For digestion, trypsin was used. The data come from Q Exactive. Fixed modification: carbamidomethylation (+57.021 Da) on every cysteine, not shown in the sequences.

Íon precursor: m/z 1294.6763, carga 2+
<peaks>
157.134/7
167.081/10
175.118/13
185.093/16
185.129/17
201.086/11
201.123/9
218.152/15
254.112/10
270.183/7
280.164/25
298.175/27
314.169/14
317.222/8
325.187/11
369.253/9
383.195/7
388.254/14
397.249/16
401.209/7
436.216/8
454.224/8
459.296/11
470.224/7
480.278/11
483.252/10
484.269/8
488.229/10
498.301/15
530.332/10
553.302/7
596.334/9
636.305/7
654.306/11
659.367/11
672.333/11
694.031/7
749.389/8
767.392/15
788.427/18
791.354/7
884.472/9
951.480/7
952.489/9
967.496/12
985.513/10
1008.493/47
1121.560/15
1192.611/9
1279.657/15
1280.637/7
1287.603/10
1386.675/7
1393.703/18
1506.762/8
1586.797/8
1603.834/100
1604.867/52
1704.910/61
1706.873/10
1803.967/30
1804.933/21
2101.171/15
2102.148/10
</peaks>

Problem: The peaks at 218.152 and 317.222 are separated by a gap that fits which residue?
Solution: The two peaks differ by 99.070; this matches valine (V), residue mass 99.068.

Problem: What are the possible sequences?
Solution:
* LAESSPSIVTPLNSAIGYEEAAAVAK	confident, 99%

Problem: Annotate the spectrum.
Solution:
218.15  y2
317.22  y3
388.25  y4
459.30  y5
530.33  y6
659.37  y7
788.43  y8
951.48  y9
1008.49  y10
1192.61  y12
1279.66  y13
1393.70  y14
1506.76  y15
1603.83  y16
1704.91  y17
1803.97  y18
185.13  b2
314.17  b3
401.21  b4
488.23  b5
672.33  b7
884.47  b9
985.51  b10
201.12  y2-NH3
1586.80  y16-NH3
383.20  b4-H2O
470.22  b5-H2O
654.31  b7-H2O
767.39  b8-H2O
967.50  b10-H2O
157.13  a2
167.08  SP-H2O internal
185.09  SP internal
201.09  AE internal
280.16  PSI-H2O internal
298.18  PSI internal
325.19  PLN internal
952.49  y9 13C